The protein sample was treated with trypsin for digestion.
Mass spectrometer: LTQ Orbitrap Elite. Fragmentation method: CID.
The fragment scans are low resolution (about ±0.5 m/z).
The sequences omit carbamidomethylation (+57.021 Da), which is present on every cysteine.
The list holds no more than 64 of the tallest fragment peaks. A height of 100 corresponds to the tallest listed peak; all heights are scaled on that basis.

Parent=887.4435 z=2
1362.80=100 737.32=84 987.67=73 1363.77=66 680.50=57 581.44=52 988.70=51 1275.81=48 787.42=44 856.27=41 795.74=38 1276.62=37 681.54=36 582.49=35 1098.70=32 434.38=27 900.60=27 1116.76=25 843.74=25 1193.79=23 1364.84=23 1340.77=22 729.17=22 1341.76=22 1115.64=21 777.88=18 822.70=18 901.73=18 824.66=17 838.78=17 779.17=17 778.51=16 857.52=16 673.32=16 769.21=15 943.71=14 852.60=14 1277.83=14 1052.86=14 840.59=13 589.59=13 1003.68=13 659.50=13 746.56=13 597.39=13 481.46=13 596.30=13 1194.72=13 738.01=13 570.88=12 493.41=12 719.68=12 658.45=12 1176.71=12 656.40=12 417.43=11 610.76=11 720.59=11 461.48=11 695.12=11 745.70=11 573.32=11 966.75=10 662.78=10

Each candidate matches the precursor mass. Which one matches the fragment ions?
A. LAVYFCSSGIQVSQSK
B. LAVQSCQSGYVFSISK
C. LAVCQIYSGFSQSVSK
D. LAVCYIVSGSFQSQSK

Choice B (LAVQSCQSGYVFSISK). b and y ions matched in the spectrum: 3 for A, 16 for B, 2 for C and 4 for D.

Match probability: 0.99
Annotated peaks: 434.38 (y4) | 481.46 (b5-H2O) | 581.44 (y5) | 659.50 (b6) | 680.50 (y6) | 787.42 (b7) | 795.74 (y14(2+)) | 900.60 (y8) | 901.73 (y8 isotope) | 987.67 (y9) | 988.70 (y9 isotope) | 1098.70 (y10-NH3) | 1115.64 (y10) | 1176.71 (b11-NH3) | 1193.79 (b11) | 1194.72 (b11 isotope) | 1275.81 (y11) | 1276.62 (y11 isotope) | 1340.77 (b12) | 1341.76 (b12 isotope) | 1362.80 (y12) | 1363.77 (y12 isotope)